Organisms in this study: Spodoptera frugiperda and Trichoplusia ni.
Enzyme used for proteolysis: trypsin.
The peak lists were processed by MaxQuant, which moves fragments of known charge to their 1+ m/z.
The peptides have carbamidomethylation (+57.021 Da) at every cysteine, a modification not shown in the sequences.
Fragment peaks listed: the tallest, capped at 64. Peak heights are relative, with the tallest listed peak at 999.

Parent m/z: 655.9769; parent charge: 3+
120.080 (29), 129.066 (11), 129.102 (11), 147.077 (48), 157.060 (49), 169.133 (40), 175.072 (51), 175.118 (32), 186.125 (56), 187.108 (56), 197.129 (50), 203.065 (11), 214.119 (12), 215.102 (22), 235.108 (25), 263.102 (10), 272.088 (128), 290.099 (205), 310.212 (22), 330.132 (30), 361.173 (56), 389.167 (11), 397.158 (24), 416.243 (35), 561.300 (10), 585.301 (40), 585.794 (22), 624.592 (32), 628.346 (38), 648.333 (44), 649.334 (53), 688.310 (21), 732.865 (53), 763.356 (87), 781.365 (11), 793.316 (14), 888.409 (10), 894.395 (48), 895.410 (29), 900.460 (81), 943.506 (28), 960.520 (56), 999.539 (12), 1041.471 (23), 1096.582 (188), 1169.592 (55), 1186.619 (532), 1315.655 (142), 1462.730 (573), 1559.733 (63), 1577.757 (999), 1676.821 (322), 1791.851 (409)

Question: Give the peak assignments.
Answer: 175.118 y1+ +R, 416.243 y7++, 960.520 y8+ +E, 1186.619 y10+ +PE, 1315.655 y11+ +E, 1462.730 y12+ +F, 1577.757 y13+ +D, 1676.821 y14+ +V, 1791.851 y15+ +D, 175.072 b2+ +SS, 290.099 b3+ +D, 389.167 b4+ +V, 1169.592 y10-NH3+, 585.301 y10-NH3++, 649.334 y11-H2O++, 1559.733 y13-H2O+, 157.060 b2-H2O+, 272.088 b3-H2O+, 147.077 a2+, 361.173 a4+, 186.125 internal-VN-CO, 187.108 internal-SV, 203.065 internal-SD, 214.119 internal-VN, 215.102 internal-DV, 235.108 internal-DF-CO, 263.102 internal-DF, 330.132 internal-DVD, 120.080 Imm-F

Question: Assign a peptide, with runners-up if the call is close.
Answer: SSDVDFEPEESVTVNRR - 99%

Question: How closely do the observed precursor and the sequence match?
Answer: The theoretical m/z is 655.9765, which gives an error of +0.7 ppm.